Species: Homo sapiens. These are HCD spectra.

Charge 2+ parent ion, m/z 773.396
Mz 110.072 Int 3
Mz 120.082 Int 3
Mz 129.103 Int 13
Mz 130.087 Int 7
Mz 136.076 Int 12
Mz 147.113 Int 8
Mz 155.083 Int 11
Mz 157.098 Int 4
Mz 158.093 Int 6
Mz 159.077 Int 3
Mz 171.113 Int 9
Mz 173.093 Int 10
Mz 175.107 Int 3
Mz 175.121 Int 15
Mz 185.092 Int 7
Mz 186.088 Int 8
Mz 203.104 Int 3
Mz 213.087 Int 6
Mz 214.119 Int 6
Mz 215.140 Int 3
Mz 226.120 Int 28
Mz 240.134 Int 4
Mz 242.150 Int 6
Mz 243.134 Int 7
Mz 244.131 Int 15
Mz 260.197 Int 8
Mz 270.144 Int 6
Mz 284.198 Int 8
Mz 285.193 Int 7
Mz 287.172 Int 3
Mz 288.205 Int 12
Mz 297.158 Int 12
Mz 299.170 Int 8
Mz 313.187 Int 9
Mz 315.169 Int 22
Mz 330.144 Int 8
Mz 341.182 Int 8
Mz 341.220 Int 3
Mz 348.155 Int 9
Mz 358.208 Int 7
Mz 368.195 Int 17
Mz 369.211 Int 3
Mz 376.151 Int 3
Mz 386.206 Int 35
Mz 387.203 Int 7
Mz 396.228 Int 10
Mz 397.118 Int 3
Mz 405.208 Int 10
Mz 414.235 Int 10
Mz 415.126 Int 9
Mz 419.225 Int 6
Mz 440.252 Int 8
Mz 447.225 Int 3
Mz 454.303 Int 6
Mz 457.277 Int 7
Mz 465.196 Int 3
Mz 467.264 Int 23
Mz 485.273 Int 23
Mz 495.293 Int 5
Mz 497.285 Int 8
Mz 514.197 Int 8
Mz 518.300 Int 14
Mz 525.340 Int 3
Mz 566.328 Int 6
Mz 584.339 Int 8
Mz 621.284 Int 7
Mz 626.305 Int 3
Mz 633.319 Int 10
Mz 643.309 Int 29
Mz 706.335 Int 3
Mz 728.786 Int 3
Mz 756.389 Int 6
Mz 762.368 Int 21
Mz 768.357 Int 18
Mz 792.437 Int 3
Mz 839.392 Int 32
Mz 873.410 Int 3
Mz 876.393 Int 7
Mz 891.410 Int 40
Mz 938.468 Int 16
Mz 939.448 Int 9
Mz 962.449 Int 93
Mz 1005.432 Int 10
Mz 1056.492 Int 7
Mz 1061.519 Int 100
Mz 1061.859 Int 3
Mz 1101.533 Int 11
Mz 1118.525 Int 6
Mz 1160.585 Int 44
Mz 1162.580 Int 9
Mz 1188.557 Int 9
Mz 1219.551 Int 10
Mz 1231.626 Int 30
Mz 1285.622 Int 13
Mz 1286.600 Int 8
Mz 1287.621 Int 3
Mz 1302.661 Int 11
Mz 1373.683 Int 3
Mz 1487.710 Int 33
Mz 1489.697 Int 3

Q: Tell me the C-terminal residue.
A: Arginine [R].

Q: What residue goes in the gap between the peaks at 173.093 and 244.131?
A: Difference 71.038, in line with alanine (A) (residue mass 71.037).

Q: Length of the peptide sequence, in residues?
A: Length: 15 residues.

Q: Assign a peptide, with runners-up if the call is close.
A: ATAAAVVAEEDTELR
How sure: 99%

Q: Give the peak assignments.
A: 1061.52: y9 | 962.45: y8 | 1160.59: y10 | 891.41: y7 | 386.21: b5 | 1231.63: y11 | 226.12: b3-18 | 467.26: b6-18 | 485.27: b6 | 315.17: b4 | 762.37: y6 | 368.20: b5-18 | 244.13: b3 | 175.12: y1 | 518.30: y4 | 1285.62: y12-17 | 288.21: y2 | 297.16: b4-18 | 155.08: b2-18 | 1302.66: y12 | 173.09: b2 | 633.32: y5 | 313.19: internal AAAV | 171.11: internal AV | 584.34: b7 | 457.28: a6 | 358.21: a5 | 243.13: internal EL | 214.12: internal AAA | 158.09: y1-17 | 242.15: internal AAV | 566.33: b7-18 | 341.22: internal AAVV | 287.17: a4 | 873.41: y7-18 | 215.14: internal EL-28